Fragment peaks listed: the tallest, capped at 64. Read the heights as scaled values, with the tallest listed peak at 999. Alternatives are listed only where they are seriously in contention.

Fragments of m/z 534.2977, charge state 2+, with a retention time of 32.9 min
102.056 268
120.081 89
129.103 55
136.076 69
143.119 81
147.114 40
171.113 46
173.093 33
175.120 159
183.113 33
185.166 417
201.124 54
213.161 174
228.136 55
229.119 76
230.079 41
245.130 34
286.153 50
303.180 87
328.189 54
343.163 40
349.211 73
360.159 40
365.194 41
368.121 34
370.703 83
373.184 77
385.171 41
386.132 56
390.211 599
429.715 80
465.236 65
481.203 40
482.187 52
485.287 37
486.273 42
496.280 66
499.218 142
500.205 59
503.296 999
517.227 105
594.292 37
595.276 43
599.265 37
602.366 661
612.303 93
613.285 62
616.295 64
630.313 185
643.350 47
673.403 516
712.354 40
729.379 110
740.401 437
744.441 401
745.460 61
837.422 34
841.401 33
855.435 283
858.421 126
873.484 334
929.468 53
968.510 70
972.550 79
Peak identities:
immonium F: 120.08
y1-H2O: 129.10
y1: 147.11
a2: 185.17
b2: 213.16
b3: 328.19
y3: 349.21
int(DPF): 360.16
y6++: 370.70
y4: 496.28
int(PFFTT): 594.29
y5: 643.35
y6: 740.40
y7-H2O: 837.42
y7: 855.44
y8: 968.51
Leading candidate: VLDPFFTTK
Conf.: secure, 99%
Molecular formula: C52H78N10O14 | Bonds covered: 7 of 8 | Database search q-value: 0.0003 | From protein: histidine kinase (C3Y92_19780, A0A4P6HR89) | Location: 433-441 | Residues the ladder does not order: none
Probably co-isolated: INDSSLVEAAVLSQR (3+, m/z 534.63): y1 175.12, b2 228.14, y2 303.18, b3 343.16, y3 390.21, y4 503.30, b5 517.23, y5 602.37, b6 630.31, y6 673.40, b7 729.38, y7 744.44, b8 858.42, y8 873.48, b9 929.47, y9 972.55

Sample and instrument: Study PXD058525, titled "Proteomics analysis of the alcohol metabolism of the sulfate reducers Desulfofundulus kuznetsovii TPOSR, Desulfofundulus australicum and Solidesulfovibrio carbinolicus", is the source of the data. Digestion protease: trypsin. Spectra from Orbitrap Exploris 480, fragmentation method HCD.